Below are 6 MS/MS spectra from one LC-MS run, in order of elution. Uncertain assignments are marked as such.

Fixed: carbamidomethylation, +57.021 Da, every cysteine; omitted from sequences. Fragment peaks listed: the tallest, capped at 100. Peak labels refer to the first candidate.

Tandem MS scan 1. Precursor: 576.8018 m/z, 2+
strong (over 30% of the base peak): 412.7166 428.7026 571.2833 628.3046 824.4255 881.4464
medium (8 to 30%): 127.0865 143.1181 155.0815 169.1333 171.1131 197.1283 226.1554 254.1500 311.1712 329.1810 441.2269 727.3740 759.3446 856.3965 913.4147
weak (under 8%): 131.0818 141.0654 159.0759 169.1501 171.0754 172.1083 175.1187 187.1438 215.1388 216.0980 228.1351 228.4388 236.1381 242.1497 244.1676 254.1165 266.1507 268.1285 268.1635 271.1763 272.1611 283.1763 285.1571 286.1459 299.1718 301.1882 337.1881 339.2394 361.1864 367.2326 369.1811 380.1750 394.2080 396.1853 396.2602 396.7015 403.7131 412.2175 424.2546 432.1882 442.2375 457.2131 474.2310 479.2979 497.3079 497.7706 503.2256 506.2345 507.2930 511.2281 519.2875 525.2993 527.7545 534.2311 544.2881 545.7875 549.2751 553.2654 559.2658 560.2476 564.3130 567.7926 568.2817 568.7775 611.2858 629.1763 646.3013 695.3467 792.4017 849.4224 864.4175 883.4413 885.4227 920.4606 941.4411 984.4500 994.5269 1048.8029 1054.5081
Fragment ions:
internal GP-CO: 127.0865
a2: 131.0818
b2-H2O: 141.0654
internal IG-CO: 143.1181
internal GP: 155.0815
b2: 159.0759
internal PV-CO: 169.1333
internal P(ox)G: 171.0754
internal IG: 171.1131
y1: 175.1187
internal TI-CO: 187.1438
internal PV: 197.1283
internal TI: 215.1388
a3: 244.1676
b3-H2O: 254.1500
internal GPP(ox): 268.1285
internal IGP: 268.1635
b3: 272.1611
a4: 301.1882
b4-H2O: 311.1712
b4: 329.1810
y3: 361.1864
internal IGPV: 367.2326
y8-H2O(2+): 403.7131
y8(2+): 412.7166
y9(2+): 441.2269
y4: 474.2310
a6: 497.3079
y10(2+): 497.7706
b6-H2O: 507.2930
b6: 525.2993
b7-H2O: 564.3130
precursor-H2O(2+): 567.7926
y5: 571.2833
y6: 628.3046
y7: 727.3740
y8: 824.4255
y9-NH3: 864.4175
y9: 881.4464
y10: 994.5269
Call: GTIGPVGPP(ox)GER
Certainty: likely
Also possible: none in contention

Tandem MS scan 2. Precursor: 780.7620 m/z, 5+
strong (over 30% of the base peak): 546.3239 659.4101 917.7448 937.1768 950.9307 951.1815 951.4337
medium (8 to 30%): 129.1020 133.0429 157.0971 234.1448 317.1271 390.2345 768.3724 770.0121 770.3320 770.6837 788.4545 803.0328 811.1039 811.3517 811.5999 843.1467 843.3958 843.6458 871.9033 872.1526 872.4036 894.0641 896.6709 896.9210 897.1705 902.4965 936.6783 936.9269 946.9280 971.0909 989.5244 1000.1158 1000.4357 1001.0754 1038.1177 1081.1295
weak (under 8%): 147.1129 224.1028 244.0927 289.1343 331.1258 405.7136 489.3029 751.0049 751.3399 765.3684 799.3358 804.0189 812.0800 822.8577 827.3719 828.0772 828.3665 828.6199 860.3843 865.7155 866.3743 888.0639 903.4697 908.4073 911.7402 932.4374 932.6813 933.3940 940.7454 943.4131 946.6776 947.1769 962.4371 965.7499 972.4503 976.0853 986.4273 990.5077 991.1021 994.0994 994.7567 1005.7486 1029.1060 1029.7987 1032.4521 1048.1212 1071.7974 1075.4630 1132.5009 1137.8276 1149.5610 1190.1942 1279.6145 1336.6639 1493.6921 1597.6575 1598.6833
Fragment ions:
a2: 129.1020
immonium C(cam): 133.0429
y1: 147.1129
b2: 157.0971
y2: 234.1448
a3: 289.1343
b3: 317.1271
internal SNE: 331.1258
y4: 390.2345
y5: 489.3029
y6: 546.3239
y7: 659.4101
y22(3+): 768.3724
y8: 788.4545
b14(2+): 799.3358
b21(3+): 803.0328
b23(3+): 860.3843
b24(3+): 894.0641
y9: 902.4965
b25(3+): 917.7448
b26(3+): 971.0909
y10: 989.5244
b28(3+): 1038.1177
b29(3+): 1081.1295
b31(3+): 1137.8276
y11: 1149.5610
y15: 1493.6921
b14: 1597.6575
Call: VGCVDTRSGNCYLDIRPRGDN(deam)GDTACSNEIGVGVSK
Certainty: toss-up
Also possible: VGCVDTRSGNCYLDIRPRGDNGDTACSNEIGVGVSK isolated at M+1 (toss-up)

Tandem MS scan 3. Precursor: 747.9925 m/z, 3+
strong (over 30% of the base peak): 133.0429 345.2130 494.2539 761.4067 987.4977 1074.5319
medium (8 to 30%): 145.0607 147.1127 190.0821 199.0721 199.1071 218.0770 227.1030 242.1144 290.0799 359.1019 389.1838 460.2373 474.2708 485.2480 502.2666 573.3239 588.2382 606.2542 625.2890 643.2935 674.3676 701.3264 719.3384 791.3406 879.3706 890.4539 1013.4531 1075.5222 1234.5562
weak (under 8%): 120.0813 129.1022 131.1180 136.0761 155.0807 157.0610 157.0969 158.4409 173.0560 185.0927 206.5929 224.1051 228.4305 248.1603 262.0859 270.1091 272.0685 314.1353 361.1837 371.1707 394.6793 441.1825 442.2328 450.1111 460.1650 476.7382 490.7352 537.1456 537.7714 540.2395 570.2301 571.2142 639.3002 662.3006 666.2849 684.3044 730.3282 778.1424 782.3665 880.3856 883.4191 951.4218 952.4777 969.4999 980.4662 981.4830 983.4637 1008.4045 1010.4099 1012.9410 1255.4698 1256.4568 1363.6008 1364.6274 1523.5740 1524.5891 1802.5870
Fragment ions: no assignments
Call: none found

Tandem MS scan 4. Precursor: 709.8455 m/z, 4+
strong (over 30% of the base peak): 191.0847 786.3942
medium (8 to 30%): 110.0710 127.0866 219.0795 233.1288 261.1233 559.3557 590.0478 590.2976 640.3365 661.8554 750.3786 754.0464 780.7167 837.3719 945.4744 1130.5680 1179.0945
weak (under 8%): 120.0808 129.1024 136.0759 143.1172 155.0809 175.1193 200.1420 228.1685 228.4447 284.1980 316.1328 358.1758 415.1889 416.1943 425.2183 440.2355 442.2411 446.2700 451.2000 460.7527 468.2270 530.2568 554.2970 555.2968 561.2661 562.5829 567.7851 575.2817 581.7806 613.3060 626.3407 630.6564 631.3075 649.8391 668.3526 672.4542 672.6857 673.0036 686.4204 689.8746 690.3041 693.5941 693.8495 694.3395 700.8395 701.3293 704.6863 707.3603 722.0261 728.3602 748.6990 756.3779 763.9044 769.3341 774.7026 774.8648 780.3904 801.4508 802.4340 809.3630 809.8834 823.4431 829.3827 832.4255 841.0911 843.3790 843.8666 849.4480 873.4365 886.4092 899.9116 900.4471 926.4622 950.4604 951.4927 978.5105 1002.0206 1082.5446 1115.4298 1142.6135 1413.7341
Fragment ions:
immonium H: 110.0710
immonium Y: 136.0759
b2-CH4SO: 155.0809
y1: 175.1193
a2: 191.0847
b2: 219.0795
b3: 316.1328
internal PYP: 358.1758
y4: 446.2700
internal PPCI: 468.2270
y15(3+): 555.2968
y5: 559.3557
y17(3+): 630.6564
y12(2+): 649.8391
y18(3+): 668.3526
precursor-CH4SO(4+): 693.5941
precursor-CH4SO(4+) M+1: 693.8495
y13(2+): 707.3603
y20(3+): 754.0464
y14(2+): 763.9044
b13(2+): 769.3341
y21(3+): 786.3942
y15(2+): 832.4255
y17(2+): 945.4744
y18(2+): 1002.0206
y20(2+): 1130.5680
y21(2+): 1179.0945
y13: 1413.7341
Call: M(ox)APYPPCIPEHLDSNSSNHLLTGLR isolated at M+1
Certainty: very likely
Also possible: none in contention
Calculated monoisotopic mass: 2834.3480 Da
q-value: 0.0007
Residues whose order the peaks leave open: M1-A2, P6-C7, P9-E10, S14-L20, T22-L24

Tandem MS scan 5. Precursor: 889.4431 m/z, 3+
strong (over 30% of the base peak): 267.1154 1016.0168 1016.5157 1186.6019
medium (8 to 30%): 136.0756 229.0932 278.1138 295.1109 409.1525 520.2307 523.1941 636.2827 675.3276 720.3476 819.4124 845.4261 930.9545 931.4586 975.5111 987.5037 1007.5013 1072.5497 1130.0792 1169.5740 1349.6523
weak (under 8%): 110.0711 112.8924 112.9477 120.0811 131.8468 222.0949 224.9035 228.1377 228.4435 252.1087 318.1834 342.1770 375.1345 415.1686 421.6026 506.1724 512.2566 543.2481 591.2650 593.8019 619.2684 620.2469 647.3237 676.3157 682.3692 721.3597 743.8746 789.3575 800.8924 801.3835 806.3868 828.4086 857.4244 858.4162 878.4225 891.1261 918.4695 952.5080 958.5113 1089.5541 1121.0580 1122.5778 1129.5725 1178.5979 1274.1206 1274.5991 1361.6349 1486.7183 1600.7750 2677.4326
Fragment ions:
immonium H: 110.0711
immonium F: 120.0811
immonium Y: 136.0756
internal NN: 229.0932
y4-NH3(2+): 252.1087
a2: 267.1154
internal YN: 278.1138
b2: 295.1109
internal GLF: 318.1834
internal NNL: 342.1770
b3: 409.1525
b4-NH3: 506.1724
y4: 520.2307
b4: 523.1941
y11(2+): 593.8019
b5: 636.2827
y12(2+): 675.3276
y6: 720.3476
y13(2+): 743.8746
b7-NH3: 789.3575
y14(2+): 800.8924
b7: 806.3868
y7: 819.4124
y15(2+): 857.4244
y8: 918.4695
y16(2+): 930.9545
y16(2+) M+1: 931.4586
y9: 975.5111
y17(2+): 987.5037
y18-NH3(2+): 1007.5013
y18(2+): 1016.0168
y18(2+) M+1: 1016.5157
y19(2+): 1072.5497
y10: 1089.5541
y20-NH3(2+): 1121.0580
y20(2+): 1129.5725
y11-NH3: 1169.5740
y11: 1186.6019
y12: 1349.6523
y13: 1486.7183
y14: 1600.7750
Call: MYNNLGLFINHYPNGVVTVNCAR
Certainty: very likely
Also possible: none in contention
Calculated monoisotopic mass: 2665.2893 Da
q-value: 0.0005
Cleavage: one end was not made by the enzyme
Residues whose order the peaks leave open: M1-Y2, T18-V19, N20-R23

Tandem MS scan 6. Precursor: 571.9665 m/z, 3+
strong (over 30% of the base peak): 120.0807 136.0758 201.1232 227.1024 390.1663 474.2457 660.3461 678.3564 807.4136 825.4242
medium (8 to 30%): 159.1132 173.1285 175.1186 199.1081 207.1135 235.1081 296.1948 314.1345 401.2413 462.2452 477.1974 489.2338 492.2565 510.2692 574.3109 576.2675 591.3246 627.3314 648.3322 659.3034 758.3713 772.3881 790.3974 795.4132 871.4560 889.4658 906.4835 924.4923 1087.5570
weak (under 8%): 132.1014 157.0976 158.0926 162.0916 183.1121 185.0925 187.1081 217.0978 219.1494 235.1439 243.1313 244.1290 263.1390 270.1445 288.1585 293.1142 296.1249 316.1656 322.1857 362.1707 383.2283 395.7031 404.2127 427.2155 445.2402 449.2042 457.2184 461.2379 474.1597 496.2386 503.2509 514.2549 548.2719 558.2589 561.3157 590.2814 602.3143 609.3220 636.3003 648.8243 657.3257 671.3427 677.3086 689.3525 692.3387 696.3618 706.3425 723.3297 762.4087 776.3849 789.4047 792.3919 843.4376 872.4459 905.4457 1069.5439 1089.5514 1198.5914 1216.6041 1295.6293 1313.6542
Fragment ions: no assignments
Call: no confident match

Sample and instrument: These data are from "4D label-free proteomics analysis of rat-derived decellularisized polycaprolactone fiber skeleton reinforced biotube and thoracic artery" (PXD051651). Sample from Rattus norvegicus. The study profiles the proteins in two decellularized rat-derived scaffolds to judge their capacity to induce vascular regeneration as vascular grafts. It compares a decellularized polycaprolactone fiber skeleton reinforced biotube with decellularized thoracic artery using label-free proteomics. Recorded for this sample: material: decellularized polycaprolactone fiber reinforced biotube. Proteins were subjected to digestion with trypsin. Mass spectrometer: Orbitrap Fusion. Fragmentation method: HCD.